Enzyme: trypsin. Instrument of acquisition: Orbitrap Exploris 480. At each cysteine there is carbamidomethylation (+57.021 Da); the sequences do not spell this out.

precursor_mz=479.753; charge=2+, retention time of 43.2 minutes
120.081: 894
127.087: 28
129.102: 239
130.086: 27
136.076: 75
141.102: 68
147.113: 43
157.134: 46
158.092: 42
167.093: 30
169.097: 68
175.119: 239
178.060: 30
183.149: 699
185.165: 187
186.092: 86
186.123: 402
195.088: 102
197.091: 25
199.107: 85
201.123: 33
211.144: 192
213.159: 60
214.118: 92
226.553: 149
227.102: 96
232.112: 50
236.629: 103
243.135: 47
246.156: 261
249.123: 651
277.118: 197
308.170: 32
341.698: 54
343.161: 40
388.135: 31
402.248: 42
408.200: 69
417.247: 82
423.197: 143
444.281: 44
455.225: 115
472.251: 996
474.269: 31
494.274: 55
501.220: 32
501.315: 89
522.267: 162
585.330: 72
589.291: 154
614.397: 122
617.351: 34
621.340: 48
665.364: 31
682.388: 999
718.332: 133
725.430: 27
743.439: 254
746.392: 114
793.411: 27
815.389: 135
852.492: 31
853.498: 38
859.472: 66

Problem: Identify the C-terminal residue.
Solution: Arginine, R.

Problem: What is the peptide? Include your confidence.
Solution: FEPIPEAR
Estimated confidence: 99%
Competing matches: none found

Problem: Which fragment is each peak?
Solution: {"Imm-F": 120.08, "y1-NH3": 158.09, "y1": 175.12, "int(PI-CO)": 183.15, "int(EP-CO)": 199.11, "int(PI)": 211.14, "int(EP)": 227.10, "y4²⁺": 236.63, "y2": 246.16, "a2": 249.12, "b2": 277.12, "y6²⁺": 341.70, "y4-NH3": 455.23, "y4": 472.25, "y5": 585.33, "y6-NH3": 665.36, "y6": 682.39}
Probable co-eluting peptide: NVEIVINR (2+), giving b2 214.12, b3 343.16, y3 402.25, y4 501.32, y5 614.40, y6 743.44